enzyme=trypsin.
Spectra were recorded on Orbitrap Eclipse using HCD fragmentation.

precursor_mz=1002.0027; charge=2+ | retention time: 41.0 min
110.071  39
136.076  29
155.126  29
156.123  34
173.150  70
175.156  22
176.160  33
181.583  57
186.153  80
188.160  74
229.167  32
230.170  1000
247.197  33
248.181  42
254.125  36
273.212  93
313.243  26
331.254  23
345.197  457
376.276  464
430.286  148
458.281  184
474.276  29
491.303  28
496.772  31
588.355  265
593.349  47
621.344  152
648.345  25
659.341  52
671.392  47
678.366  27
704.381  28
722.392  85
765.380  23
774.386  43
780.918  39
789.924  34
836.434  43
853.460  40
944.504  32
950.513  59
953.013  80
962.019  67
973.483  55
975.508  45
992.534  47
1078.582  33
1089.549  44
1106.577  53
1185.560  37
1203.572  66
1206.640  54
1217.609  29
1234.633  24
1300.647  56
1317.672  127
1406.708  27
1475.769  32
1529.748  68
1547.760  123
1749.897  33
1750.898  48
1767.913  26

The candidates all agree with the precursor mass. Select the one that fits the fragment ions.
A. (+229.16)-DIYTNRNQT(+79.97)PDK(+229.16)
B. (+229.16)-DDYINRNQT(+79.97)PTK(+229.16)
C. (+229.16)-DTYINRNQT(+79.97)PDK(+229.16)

A, sequence (+229.16)-DIYTNRNQT(+79.97)PDK(+229.16). How many b and y ions does each candidate match? 12 for A, 2 for B and 10 for C.

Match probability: 0.99
Annotated peaks:
cleaved tag 230.170
y1 376.276
b1 345.197
y3 588.355
b2 458.281
b3 621.344
a2 430.286
b9-H3PO4 1317.672
b4 722.392
precursor-H3PO4 2+ 953.013
b11-H3PO4 1529.748
a8 1206.640
b7 1106.577
b9-H3PO4 2+ 659.341
b6 992.534
y4-H3PO4 671.392
a3 593.349
b6-NH3 975.508
b7-NH3 1089.549
b5 836.434
y11-H3PO4 2+ 780.918
a7 1078.582
b6 2+ 496.772
b8-NH3 1217.609
y2-NH3 474.276
Imm-Y 136.076
y2 491.303
b4-H2O 704.381
b8 1234.633
b11-H3PO4 2+ 765.380